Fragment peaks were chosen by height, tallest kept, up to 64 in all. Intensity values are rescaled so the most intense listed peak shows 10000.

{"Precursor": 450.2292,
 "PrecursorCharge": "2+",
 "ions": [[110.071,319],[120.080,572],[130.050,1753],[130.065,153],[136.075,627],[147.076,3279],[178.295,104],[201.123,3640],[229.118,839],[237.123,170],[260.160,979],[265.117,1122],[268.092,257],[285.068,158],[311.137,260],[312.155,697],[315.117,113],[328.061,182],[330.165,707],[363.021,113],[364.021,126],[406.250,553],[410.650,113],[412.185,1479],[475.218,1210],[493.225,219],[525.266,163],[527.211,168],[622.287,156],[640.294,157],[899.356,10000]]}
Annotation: 120.080 is imm F, 130.050 is y1-NH3, 136.075 is imm Y, 147.076 is y1, 201.123 is a2, 229.118 is b2, 237.123 is internal TY-CO, 260.160 is y2, 265.117 is internal TY, 311.137 is internal YF, 312.155 is b3-H2O, 330.165 is b3, 412.185 is internal TYF, 475.218 is b4-H2O, 493.225 is b4, 525.266 is internal ITYF, 622.287 is b5-H2O, 640.294 is b5
Peptide: DITYFIQ
ID confidence: 99%
Mods: none
Formula: C43H62N8O13
Calculated monoisotopic mass: 898.4436 Da
Error: +0.2 ppm
Backbone bonds with an ion: 5 of 6
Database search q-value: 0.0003
Precursor neutral mass: 898.444 Da
Order not fixed by the main ion series: D1-I2

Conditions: The sample was prepared from Mus musculus. Experimental condition: material: CD4+ effector T cells; extract: Strep-Tactin affinity purification of PD-1 complexes. Enzymatic digestion was performed using trypsin. Analysis was carried out on Orbitrap Fusion Lumos. Fragments with a clear isotope pattern were recalculated as singly charged ions.